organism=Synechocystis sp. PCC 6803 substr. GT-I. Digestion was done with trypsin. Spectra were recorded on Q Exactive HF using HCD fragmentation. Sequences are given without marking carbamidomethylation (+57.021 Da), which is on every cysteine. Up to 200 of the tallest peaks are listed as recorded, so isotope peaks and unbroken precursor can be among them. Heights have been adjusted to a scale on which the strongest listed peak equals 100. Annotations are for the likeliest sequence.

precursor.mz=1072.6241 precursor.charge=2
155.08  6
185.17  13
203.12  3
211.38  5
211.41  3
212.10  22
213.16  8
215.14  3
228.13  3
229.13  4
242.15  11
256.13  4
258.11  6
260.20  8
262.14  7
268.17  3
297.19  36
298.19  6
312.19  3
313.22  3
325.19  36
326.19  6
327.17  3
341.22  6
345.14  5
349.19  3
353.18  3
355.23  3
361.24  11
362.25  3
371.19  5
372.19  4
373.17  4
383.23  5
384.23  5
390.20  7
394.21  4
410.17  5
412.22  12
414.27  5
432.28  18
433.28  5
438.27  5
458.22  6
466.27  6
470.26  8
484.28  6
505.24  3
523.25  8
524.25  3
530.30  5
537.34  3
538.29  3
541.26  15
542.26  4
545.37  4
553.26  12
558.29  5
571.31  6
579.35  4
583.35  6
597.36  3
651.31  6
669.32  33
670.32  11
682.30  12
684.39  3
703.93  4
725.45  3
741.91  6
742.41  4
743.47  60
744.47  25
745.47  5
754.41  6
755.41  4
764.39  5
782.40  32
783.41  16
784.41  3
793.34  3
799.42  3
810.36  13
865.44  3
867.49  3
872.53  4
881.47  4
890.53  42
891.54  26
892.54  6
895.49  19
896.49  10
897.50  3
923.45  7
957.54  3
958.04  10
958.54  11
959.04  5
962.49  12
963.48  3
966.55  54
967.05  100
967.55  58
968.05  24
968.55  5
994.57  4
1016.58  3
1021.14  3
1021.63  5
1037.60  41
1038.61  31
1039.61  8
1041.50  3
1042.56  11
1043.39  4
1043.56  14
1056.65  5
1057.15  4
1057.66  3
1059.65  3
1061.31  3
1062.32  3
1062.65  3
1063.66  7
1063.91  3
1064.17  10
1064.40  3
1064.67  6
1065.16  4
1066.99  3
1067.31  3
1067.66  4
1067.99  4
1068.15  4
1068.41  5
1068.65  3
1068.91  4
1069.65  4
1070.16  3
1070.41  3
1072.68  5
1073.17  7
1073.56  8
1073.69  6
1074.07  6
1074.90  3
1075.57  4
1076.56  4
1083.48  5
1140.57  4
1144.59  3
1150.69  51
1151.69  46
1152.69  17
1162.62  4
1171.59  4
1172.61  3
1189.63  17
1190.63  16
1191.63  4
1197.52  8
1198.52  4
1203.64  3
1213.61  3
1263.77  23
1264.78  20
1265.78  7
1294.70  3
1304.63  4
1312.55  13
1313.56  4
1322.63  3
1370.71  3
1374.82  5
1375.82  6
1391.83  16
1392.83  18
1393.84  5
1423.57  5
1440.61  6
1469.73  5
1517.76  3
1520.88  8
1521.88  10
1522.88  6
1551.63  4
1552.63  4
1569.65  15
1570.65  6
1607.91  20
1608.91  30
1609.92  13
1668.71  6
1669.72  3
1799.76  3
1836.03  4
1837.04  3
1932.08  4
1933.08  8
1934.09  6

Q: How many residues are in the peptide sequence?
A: Residue count: 20.

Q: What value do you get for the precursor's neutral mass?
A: Take the m/z, subtract 1.00728, multiply what remains by 2, and you get 2143.234 Da.

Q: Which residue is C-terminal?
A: Lysine (K)

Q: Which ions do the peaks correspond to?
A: [(260.20, "y2 +LK"), (361.24, "y3 +T"), (432.28, "y4 +A"), (545.37, "y5 +I"), (743.47, "y7 +PT"), (890.53, "y8 +F"), (1037.60, "y9 +F"), (1150.69, "y10 +L"), (1263.77, "y11 +I"), (1391.83, "y12 +Q"), (1520.88, "y13 +E"), (1607.91, "y14 +S"), (1932.08, "y18"), (966.55, "y18++"), (213.16, "b2 +LV"), (537.34, "b6"), (881.47, "b9 +SEQ"), (994.57, "b10 +I"), (414.27, "y4-H2O"), (725.45, "y7-H2O"), (872.53, "y8-H2O"), (957.54, "y18-H2O++"), (185.17, "a2"), (212.10, "internal PGG"), (228.13, "internal GGI"), (312.19, "internal PTI"), (325.19, "internal PGGI"), (345.14, "internal SEQ"), (353.18, "internal EQI-H2O"), (355.23, "internal QIL"), (371.19, "internal EQI"), (383.23, "internal PTIA"), (412.22, "internal PGGIS"), (458.22, "internal ISEQ"), (484.28, "internal EQIL"), (541.26, "internal PGGISE"), (597.36, "internal PTIATL"), (326.19, "internal PGGI 13C"), (362.25, "y3 13C"), (433.28, "y4 13C"), (542.26, "internal PGGISE 13C"), (744.47, "y7 13C"), (745.47, "y7 13C2"), (891.54, "y8 13C"), (892.54, "y8 13C2"), (967.05, "y18++ 13C"), (967.55, "y18++ 13C2"), (968.05, "y18++ 13C3"), (1038.61, "y9 13C"), (1039.61, "y9 13C2"), (1151.69, "y10 13C"), (1152.69, "y10 13C2"), (1264.78, "y11 13C"), (1265.78, "y11 13C2"), (1392.83, "y12 13C"), (1393.84, "y12 13C2"), (1521.88, "y13 13C"), (1522.88, "y13 13C2"), (1608.91, "y14 13C"), (1609.92, "y14 13C2"), (1933.08, "y18 13C"), (1934.09, "y18 13C2")]

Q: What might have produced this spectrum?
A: LVPGGISEQILFFPTIATLK (almost certain)

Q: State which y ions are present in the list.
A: y2, y3, y4, y5, y7, y8, y9, y10, y11, y12, y13, y14 and y18.

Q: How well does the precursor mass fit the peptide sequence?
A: m/z calculated: 1072.6219. Resulting error: +2.0 ppm.

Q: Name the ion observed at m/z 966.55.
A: What appears at m/z 966.55 is y18++, namely the last 18 residues (PGGISEQILFFPTIATLK), charge 2+.